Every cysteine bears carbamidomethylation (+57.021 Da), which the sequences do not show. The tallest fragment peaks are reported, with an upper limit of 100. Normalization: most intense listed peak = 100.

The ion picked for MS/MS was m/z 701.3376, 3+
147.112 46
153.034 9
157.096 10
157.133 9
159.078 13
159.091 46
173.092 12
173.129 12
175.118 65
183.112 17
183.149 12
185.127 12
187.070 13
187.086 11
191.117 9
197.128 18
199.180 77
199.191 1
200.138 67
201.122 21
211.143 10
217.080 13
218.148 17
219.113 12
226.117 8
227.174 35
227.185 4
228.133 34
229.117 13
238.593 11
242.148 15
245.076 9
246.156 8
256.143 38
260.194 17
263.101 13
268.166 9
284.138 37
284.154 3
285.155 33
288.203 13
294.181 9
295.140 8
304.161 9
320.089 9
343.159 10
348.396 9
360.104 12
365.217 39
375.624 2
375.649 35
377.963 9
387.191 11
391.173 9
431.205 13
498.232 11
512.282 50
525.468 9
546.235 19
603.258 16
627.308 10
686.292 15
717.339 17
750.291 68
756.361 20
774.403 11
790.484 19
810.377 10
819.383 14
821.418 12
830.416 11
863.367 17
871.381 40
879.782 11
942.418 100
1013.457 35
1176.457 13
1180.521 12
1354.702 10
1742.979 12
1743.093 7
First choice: LLPWFDGM(ox)LAADEDFFAK
Certainty: 99%
Mods: oxidation on M8
Molecular formula: C100H140N20O28S
Mass error: +2.0 ppm
Matched intensity: 48%
Bond coverage: 10 of 17
From protein: fructose-bisphosphate aldolase (Fba3, B7G4R3)
Location: 113-130
Protein's organism: Phaeodactylum tricornutum
Order not shown by the fragments: P3-L9
What each peak is: y8 942.418, a2 199.180, int PWFDGM(ox) 750.291, y2-H2O 200.138, y4 512.282, immonium W 159.091, y1 147.112, y7 871.381, y3 365.217, b2 227.174, y9 1013.457, y2-NH3 201.122, y6 756.361, int PWFD 546.235, y3 2+ 183.112, y2 218.148, int PWFDG 603.258, int PWF 431.205, int DED 360.104, y9-H2O 2+ 498.232, y5 627.308, int DGM(ox) 320.089

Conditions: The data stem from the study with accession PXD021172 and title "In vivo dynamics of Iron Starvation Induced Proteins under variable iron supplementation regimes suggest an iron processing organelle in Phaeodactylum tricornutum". The biological source of the sample is Phaeodactylum tricornutum. Recorded for this sample: material: cells. Proteins were cut into peptides with trypsin. Acquisition instrument: Q Exactive Plus.